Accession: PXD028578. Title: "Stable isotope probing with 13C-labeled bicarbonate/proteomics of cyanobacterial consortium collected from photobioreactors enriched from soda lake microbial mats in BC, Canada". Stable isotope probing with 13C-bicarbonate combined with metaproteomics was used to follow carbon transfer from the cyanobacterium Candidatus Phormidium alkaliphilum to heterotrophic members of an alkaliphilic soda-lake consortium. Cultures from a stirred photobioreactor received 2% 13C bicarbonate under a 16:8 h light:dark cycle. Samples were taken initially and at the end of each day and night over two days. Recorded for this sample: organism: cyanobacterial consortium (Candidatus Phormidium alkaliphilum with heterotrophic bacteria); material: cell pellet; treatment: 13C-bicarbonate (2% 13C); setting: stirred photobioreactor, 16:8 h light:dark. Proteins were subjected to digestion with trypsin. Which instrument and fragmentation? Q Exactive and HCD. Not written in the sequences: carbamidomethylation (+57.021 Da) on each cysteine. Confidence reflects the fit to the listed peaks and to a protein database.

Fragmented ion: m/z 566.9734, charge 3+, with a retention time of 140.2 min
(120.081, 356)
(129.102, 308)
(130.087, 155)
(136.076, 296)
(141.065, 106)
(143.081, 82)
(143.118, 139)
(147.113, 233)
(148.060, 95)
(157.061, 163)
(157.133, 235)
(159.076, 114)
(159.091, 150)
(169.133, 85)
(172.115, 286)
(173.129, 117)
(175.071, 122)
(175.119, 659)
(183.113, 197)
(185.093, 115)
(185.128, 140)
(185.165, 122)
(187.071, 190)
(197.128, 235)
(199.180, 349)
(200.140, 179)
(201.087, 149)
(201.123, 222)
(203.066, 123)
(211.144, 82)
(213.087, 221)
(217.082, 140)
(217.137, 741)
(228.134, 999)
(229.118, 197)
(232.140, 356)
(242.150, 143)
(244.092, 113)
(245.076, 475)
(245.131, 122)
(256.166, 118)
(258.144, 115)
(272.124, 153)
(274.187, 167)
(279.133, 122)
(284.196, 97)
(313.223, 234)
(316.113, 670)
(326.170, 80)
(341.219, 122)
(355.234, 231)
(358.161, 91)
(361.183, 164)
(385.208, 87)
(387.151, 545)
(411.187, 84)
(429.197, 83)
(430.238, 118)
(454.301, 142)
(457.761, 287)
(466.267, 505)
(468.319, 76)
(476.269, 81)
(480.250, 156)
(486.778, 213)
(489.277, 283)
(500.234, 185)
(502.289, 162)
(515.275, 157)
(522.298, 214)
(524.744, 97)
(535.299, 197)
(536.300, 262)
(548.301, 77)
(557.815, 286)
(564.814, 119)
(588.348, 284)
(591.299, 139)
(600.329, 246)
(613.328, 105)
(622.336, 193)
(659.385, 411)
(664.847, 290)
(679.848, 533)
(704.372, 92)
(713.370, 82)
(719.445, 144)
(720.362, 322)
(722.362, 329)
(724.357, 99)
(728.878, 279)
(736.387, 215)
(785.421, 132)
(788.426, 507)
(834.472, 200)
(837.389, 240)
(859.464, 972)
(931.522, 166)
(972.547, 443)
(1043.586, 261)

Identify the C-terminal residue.
Arginine [R].

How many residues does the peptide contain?
The peptide has 17 residues.

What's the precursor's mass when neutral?
In daltons, 1697.898, from (m/z − 1.00728) × 3.

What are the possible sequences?
1. GGLIDEAALAEAVKEGR, 99%

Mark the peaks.
ion	m/z
b3	228.134
y8	859.464
int DEA	316.113
y1	175.119
int DEAA	387.151
y13++	679.848
y7	788.426
y9	972.547
y6	659.385
y2	232.140
y11++	557.815
y5	588.348
y4	489.277
y10	1043.586
a4	313.223
y14++	736.387
y10++	522.298
y9++	486.778
y12++	622.336
a3	200.140
y3	361.183
int EAA	272.124
b4	341.219
y8++	430.238
int AAL	256.166
y12-H2O++	613.328
int GLI	284.196
int IDE	358.161
int EAAL	385.208
int IDEA	429.197

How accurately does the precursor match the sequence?
The expected m/z is 566.9722, making the error +2.1 ppm.

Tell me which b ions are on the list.
b3 and b4.

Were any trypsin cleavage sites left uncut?
1, on the C-terminal side of K14.

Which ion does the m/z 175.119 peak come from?
The annotation at m/z 175.119 is y1, which stands for the last residue (R), charge 1+.